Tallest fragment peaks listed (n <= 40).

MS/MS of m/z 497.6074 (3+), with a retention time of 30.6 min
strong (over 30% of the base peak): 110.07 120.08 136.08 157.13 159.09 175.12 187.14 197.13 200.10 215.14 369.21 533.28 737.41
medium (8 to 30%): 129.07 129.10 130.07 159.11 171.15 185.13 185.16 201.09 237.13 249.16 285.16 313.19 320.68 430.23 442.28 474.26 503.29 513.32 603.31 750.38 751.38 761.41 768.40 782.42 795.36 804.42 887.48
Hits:
1) LAQLGAAEPHLTNR	99%
Modifications: none
Molecular formula: C64H107N21O20
Theoretical neutral mass: 1489.8001 Da
Explained intensity: 39%
From protein: Peptidase M48 domain-containing protein (FRAAL3843, Q0RJ28)
Protein positions: 246-259
Taxon: Frankia alni
What each peak is: 110.07 Imm-H; 157.13 a2; 175.12 y1; 185.13 b2; 200.10 internal GAA; 313.19 b3; 320.68 y5²⁺; 369.21 y6²⁺; 503.29 y4; 533.28 y10²⁺; 737.41 y6

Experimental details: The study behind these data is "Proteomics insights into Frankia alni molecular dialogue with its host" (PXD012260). The sample was taken from Frankia alni ACN14a. The sample: strain: ACN14a. The enzyme used for digestion was trypsin. The mass spectrometer was Q Exactive.